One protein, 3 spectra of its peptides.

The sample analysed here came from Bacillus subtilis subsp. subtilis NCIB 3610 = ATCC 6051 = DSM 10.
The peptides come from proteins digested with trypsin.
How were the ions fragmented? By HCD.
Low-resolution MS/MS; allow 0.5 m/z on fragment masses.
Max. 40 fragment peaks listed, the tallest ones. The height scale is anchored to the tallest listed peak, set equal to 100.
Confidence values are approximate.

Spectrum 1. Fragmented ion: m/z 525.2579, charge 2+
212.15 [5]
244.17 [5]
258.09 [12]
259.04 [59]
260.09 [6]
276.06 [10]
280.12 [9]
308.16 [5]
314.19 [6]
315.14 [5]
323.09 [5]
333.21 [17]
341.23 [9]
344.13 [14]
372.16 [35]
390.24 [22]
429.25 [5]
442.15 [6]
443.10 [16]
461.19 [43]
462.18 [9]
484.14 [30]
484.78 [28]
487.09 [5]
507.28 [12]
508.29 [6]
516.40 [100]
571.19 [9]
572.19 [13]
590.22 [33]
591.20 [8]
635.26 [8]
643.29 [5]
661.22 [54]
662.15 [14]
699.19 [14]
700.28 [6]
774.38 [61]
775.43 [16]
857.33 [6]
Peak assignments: 333.21 y2 +WK | 390.24 y3 +G | 461.19 y4 +A | 590.22 y5 +E | 661.22 y6 +A | 774.38 y7 +L | 276.06 b2 +QM[Oxidation] | 258.09 b2-H2O | 259.04 b2-NH3 | 442.15 b4-H2O | 443.10 b4-NH3 | 571.19 b5-H2O | 572.19 b5-NH3 | 699.19 b7-H2O | 372.16 y3-H2O or b3-NH3 | 516.40 prec-H2O++ | 462.18 y4 13C | 591.20 y5 13C | 662.15 y6 13C | 775.43 y7 13C
Top hit: QM[Oxidation]LAEAGWK
Match confidence: very strong

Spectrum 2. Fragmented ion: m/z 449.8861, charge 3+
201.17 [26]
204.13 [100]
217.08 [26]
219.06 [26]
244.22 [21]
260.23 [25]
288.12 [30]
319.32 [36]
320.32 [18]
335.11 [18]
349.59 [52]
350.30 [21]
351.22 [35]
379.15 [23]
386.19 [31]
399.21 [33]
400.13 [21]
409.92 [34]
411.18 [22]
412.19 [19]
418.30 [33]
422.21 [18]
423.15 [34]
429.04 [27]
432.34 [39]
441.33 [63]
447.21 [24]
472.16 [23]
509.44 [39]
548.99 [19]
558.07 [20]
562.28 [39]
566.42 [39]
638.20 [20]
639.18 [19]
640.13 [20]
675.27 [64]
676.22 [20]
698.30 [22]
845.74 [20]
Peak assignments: 204.13 y2 +GK | 319.32 y3 +D | 447.21 y4 +K | 562.28 y5 +D | 675.27 y6 +L | 423.15 y8++ +GI | 509.44 y10++ +GD | 566.42 y11++ +N | 217.08 b2 +DT | 676.22 y6 13C
Top hit: DTNGDGILDKDGK
Match confidence: very strong

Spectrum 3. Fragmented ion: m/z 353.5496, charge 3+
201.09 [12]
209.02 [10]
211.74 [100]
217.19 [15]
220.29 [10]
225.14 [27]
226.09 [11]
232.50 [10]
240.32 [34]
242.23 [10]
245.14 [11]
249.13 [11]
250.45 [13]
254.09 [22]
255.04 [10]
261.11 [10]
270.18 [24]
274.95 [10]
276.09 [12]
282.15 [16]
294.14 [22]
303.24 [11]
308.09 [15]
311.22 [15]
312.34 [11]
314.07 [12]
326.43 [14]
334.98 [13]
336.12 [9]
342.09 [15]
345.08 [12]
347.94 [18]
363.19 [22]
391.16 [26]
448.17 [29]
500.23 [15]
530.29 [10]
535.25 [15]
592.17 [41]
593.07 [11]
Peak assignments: 294.14 y2 +FK | 391.16 y3 +P | 448.17 y4 +G | 535.25 y5 +S | 592.17 y6 +G | 276.09 y2-H2O | 593.07 y6 13C
Top hit: KKPIGSGPFK
Match confidence: very strong

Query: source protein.
Oligopeptide-binding protein AppA (appA, P42061).

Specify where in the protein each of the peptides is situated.
KKPIGSGPFK (203-212), QMLAEAGWK (360-368), DTNGDGILDKDGK (369-381).

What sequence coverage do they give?
Residues covered: 32; residues in the protein: 543; coverage: 6%.